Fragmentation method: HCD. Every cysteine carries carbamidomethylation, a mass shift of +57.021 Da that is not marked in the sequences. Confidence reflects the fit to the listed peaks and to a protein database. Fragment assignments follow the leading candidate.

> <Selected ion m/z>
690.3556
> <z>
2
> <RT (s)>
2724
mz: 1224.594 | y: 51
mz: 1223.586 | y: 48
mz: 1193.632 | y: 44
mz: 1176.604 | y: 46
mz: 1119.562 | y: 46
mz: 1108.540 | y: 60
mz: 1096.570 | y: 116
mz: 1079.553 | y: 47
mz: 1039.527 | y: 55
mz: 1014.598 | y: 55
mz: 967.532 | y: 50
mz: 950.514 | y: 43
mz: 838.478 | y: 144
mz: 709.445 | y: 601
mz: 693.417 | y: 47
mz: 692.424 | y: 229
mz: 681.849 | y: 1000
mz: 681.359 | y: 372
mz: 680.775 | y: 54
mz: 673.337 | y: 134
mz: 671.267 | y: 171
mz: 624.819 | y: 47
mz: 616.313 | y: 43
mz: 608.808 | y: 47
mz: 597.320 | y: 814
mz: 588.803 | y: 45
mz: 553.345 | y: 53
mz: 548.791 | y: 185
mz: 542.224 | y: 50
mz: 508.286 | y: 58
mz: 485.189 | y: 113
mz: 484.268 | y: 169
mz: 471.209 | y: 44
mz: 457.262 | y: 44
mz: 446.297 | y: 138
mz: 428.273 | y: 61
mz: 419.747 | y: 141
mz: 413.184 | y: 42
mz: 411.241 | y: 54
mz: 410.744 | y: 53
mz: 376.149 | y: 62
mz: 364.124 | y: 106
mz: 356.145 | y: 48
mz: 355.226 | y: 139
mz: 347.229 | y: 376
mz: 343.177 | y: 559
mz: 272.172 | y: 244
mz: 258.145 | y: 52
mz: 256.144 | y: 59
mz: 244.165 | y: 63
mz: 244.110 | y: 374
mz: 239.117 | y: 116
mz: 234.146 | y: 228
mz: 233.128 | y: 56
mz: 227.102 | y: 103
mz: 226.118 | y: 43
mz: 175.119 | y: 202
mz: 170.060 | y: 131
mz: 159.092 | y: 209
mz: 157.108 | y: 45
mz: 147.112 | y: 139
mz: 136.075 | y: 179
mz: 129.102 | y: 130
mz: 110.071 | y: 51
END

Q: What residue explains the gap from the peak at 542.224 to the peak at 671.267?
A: Here the gap is 129.043, a match for glutamate (E) with its residue mass of 129.043.

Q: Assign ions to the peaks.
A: 681.849 precursor-NH3++, 597.320 y10++, 709.445 y6, 681.359 precursor-H2O++, 272.172 y2, 692.424 y6-NH3, 159.092 imm W, 175.119 y1, 548.791 y9++, 671.267 b5, 484.268 y8++, 419.747 y7++, 355.226 y6++, 1096.570 y9, 485.189 internal PQ(deam)EE, 227.102 internal PQ(deam), 428.273 y3, 1108.540 b9, 256.144 a2, 411.241 y3-NH3, 410.744 y7-H2O++, 967.532 y8, 542.224 b4, 356.145 internal PQ(deam)E, 1079.553 y9-NH3, 1176.604 y10-NH3, 588.803 y10-NH3++, 157.108 y1-H2O, 1193.632 y10, 950.514 y8-NH3, 413.184 b3

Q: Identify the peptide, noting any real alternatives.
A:
1) WPQ(deam)EEPAIRPR 99%

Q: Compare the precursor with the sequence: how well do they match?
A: From the calculated m/z, 690.3570, an error of -2.0 ppm follows.

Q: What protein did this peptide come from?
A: Protein Cripto (CRIPTO, P13385), residues 52 to 62 (shared; other genes: 1).

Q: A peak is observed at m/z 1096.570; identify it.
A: m/z 1096.570 = y9; the last 9 residues (QEEPAIRPR), charge 1+.

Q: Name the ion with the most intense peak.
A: m/z 681.849 = precursor-NH3++; the whole peptide after loss of ammonia.